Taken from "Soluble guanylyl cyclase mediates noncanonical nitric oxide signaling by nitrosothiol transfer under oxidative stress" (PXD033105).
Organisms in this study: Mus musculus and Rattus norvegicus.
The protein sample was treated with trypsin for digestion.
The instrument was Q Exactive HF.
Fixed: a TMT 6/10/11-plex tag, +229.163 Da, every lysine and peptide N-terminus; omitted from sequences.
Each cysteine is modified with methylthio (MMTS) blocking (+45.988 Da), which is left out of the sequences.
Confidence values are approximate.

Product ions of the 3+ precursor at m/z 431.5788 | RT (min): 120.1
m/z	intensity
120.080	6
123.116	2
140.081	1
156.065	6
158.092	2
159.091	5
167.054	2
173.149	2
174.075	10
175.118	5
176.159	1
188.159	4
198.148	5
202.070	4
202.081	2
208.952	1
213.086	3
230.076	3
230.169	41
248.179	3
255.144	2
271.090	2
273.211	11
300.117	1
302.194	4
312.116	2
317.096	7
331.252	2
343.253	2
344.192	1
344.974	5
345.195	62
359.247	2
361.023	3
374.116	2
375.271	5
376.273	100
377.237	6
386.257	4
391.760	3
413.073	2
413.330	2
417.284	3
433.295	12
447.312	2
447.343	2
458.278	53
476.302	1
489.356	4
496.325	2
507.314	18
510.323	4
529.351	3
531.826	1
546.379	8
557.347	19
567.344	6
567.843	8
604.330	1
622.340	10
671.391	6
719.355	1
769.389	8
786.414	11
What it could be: {"DLVNDMK": "secure"}
Modified residues: only the fixed ones | Monoisotopic mass: 1291.7212 Da | Error: -5.1 ppm | Intensity explained: 65% | Bond coverage: 6 of 6 | Protein match: Annexin A5 (Anxa5, P14668) | Species: Rattus norvegicus | Order not fixed by the main ion series: none
Annotation: [(376.273, "y1"), (345.195, "b1"), (458.278, "b2"), (230.169, "whole tag"), (557.347, "b3"), (507.314, "y2"), (786.414, "b5"), (622.340, "y3"), (769.389, "b5-NH3"), (671.391, "b4"), (529.351, "a3"), (230.076, "ND internal"), (202.081, "ND-CO internal"), (359.247, "y1-NH3"), (604.330, "y3-H2O"), (719.355, "y4-NH3")]